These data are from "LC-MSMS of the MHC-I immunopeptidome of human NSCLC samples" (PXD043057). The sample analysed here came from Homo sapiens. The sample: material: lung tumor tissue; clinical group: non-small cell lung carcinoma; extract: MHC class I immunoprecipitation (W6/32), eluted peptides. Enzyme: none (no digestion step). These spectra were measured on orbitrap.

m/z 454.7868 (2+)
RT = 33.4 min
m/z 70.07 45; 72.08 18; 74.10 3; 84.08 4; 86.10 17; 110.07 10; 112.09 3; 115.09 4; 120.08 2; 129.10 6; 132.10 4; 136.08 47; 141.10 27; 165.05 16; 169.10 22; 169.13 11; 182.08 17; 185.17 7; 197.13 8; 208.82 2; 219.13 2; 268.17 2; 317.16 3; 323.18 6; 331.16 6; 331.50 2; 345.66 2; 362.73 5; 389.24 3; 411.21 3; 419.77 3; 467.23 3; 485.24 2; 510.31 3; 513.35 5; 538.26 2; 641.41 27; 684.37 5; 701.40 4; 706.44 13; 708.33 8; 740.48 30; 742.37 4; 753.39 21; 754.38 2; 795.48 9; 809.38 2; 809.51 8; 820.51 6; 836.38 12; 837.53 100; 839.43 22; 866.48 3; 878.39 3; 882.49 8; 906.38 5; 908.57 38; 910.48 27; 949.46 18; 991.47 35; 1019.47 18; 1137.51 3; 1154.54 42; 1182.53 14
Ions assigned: 132.10 -> y1 +L; 513.35 -> y4 +RPK; 641.41 -> y5 +Q; 740.48 -> y6 +V; 837.53 -> y7 +P; 169.10 -> b2 +AP; 268.17 -> b3 +V; 389.24 -> b7^2; 820.51 -> y7-NH3; 141.10 -> a2; 908.57 -> prec; 510.31 -> internal-QRPK; 706.44 -> internal-PVQRPK; 70.07 -> immonium P; 72.08 -> immonium V; 84.08 -> immonium K-NH3; 86.10 -> immonium L/I; 112.09 -> immonium R-NH3
Peptide matches:
* APVQRPKL: 99%
Modified residues: none
Calculated mass: 907.5603 Da
Precursor mass error: -1.4 ppm
Matched intensity: 45%
Bond coverage: 5 of 7
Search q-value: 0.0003
Protein: FERM domain-containing protein 8 (FRMD8, Q9BZ67)
Taxon: Homo sapiens
Measured neutral mass: 907.559 Da
Order taken from the database: R5-K7